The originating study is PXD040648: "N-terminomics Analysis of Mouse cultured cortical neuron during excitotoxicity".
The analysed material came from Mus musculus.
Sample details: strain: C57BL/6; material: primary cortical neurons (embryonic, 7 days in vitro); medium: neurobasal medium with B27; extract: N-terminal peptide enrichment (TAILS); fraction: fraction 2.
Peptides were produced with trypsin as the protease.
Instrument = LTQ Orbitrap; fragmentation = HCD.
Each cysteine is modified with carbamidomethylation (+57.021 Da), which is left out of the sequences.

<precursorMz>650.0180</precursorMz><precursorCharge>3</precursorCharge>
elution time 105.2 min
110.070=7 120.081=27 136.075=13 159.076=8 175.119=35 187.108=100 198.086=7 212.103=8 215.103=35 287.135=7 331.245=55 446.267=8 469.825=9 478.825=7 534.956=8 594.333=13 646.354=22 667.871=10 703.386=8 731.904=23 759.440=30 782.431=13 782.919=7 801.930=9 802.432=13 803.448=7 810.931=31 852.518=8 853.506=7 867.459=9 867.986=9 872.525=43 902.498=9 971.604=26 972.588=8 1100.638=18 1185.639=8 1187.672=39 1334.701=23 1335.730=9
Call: DVLGTGAFSEVILAEDK[Dimethyl]R
Confidence: 90%
Modified residues: dimethylation on K17; Chemical formula: C86H142N22O29; Theoretical neutral mass: 1947.0313 Da; Mass error: +0.4 ppm; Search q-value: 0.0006; Taxon: Mus musculus; Measured neutral mass: 1947.032 Da; Residues the ladder does not order: D1-V2, A14-E15
Peak identities: F immonium (120.081), internal GT (159.076), y1 (175.119), a2 (187.108), b2 (215.103), internal GTGA (287.135), y2 (331.245), y3 (446.267), y10(2+) (594.333), y5 (646.354), y11(2+) (667.871), y12(2+) (703.386), y13(2+) (731.904), y6 (759.440), y14(2+) (782.431), y15-18(2+) (801.930), y15-17(2+) (802.432), y15(2+) (810.931), y16(2+) (867.459), y7 (872.525), y8 (971.604), y9 (1100.638), y10 (1187.672)